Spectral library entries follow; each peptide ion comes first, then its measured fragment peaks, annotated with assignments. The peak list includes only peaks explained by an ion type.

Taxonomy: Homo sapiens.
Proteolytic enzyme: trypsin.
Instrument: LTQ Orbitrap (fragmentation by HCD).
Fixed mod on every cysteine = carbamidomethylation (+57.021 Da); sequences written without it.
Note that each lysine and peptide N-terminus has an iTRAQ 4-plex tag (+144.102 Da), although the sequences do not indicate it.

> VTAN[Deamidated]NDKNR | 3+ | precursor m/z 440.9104
(112.0866, 4) "immonium R-NH3"
(158.0923, 10) "y1-NH3"
(175.1188, 24) "y1"
(216.1860, 4) "a1"
(244.1810, 4) "b1"
(272.1349, 4) "y2-NH3"
(272.6699, 6) "y3-NH3^2+"
(281.1842, 64) "y3^2+"
(327.2171, 2) "b2-H2O"
(330.1853, 2) "y4-NH3^2+"
(338.6981, 5) "y4^2+"
(345.2283, 3) "b2"
(387.2057, 23) "y5-NH3^2+"
(387.2480, 10) "internal KN"
(388.2342, 6) "internal DK"
(388.2695, 3) "a3"
(395.7189, 100) "y5^2+"
(416.2649, 5) "b3"
(434.9061, 6) "precursor-H2O^3+"
(435.2348, 13) "precursor-NH3^3+"
(444.7188, 9) "y6-NH3^2+"
(453.2325, 28) "y6^2+"
(488.7511, 12) "y7^2+"
(513.2811, 3) "b4-H2O"
(530.2695, 2) "y8-H2O^2+"
(531.2926, 32) "b4"
(539.2750, 18) "y8^2+"
(561.3619, 12) "y3"
(573.8057, 3) "b8^2+"
(616.3193, 3) "internal NDKN"
(617.3023, 3) "internal N[Deamidated]NDK"
(645.3361, 2) "b5"
(676.3873, 4) "y4"
(760.3585, 6) "b6"
(790.4316, 4) "y5"
(905.4559, 3) "y6"
Probability correct: 98%

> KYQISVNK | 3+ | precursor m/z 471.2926
(136.0758, 15) "immonium Y"
(145.1089, 31) "tag ion"
(209.1569, 16) "b1^2+"
(273.2046, 4) "y1-H2O"
(274.1886, 3) "y1-NH3"
(290.6886, 10) "b2^2+"
(291.2153, 54) "y1"
(292.1290, 3) "internal YQ"
(354.7180, 100) "b3^2+"
(387.2498, 3) "y2-H2O"
(388.2316, 40) "y2-NH3"
(405.2580, 69) "y2"
(411.2599, 16) "b4^2+"
(417.3065, 7) "b1"
(445.7719, 37) "b5-H2O^2+"
(454.7764, 18) "b5^2+"
(465.2946, 7) "precursor-H2O^3+"
(465.6178, 25) "precursor-NH3^3+"
(487.3002, 3) "y3-NH3"
(504.3267, 36) "y3"
(552.3738, 3) "a2"
(573.3505, 4) "y4-H2O"
(574.3342, 3) "y4-NH3"
(580.3711, 4) "b2"
(591.3589, 65) "y4"
(680.4314, 3) "a3"
(704.4428, 16) "y5"
(708.4291, 22) "b3"
(821.5130, 4) "b4"
Probability correct: 99%

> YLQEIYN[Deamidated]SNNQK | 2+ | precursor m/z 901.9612
(136.0758, 5) "immonium Y"
(145.1094, 63) "tag ion"
(240.0974, 3) "internal QE-H2O"
(242.1499, 2) "internal LQ"
(258.1079, 2) "internal QE"
(274.1876, 2) "y1-NH3"
(280.1784, 8) "a1"
(291.2148, 45) "y1"
(308.1730, 21) "b1"
(353.1814, 2) "internal LQE-H2O"
(371.1931, 3) "internal LQE"
(393.2617, 3) "a2"
(401.2630, 18) "y2-H2O"
(402.2460, 33) "y2-NH3"
(419.2738, 9) "y2"
(421.2567, 12) "b2"
(431.1530, 1) "internal N[Deamidated]SNN"
(516.2898, 7) "y3-NH3"
(521.3208, 13) "a3"
(533.3164, 21) "y3"
(549.3152, 50) "b3"
(630.3315, 6) "y4-NH3"
(647.3582, 16) "y4"
(650.3625, 13) "a4"
(660.3471, 2) "b4-H2O"
(661.3317, 5) "b4-NH3"
(678.3578, 100) "b4"
(716.3828, 3) "y5-H2O"
(717.3644, 12) "y5-NH3"
(734.3912, 65) "y5"
(763.4477, 4) "a5"
(774.4140, 1) "b5-NH3"
(791.4422, 23) "b5"
(832.3915, 4) "y6-NH3"
(849.4183, 16) "y6"
(954.5005, 1) "b6"
(1012.4842, 4) "y7"
(1125.5692, 1) "y8"
Probability correct: 99%